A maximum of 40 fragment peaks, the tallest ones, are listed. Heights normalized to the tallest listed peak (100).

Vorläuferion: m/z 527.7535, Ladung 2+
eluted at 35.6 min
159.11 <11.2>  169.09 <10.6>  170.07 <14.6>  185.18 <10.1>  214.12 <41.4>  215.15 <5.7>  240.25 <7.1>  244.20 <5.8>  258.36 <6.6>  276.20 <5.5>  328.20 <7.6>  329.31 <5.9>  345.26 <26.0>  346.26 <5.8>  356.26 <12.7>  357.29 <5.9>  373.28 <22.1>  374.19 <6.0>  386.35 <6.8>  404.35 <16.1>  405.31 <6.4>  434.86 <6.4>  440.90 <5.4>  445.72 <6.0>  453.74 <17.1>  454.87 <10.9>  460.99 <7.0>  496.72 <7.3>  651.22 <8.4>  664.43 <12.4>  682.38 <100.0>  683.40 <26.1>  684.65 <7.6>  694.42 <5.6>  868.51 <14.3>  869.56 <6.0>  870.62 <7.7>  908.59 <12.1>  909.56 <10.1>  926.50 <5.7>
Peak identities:
682.38	y(5)
683.40	y(5) M+1
345.26	a(2)
373.28	b(2)
404.35	y(3)
868.51	y(6)
356.26	b(2)-NH3
664.43	y(5)-H2O
908.59	b(6)
651.22	b(4)
386.35	y(3)-H2O
258.36	y(2)-H2O
434.86	y(6)++
869.56	y(6) M+1
374.19	b(2) M+1
276.20	y(2)
Candidate peptides: {"WWYDKEK": "very high"}
Modified residues: none; Formula: C52H67N11O13; Bonds covered: 5 of 6; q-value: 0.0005; Observed mass: 1053.492 Da

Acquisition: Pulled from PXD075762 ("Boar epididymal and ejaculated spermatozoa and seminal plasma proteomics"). Sample species: Sus scrofa domesticus. Experimental condition: strain: Pietrain; material: epididymal spermatozoa; health: mature fertile; fraction: gel band 17; extract: SDS extraction, SDS-PAGE in-gel tryptic digest. Digestion enzyme: trypsin. Setup: LTQ Orbitrap Velos, CID. MS2 resolution: low (0.5 m/z tolerance).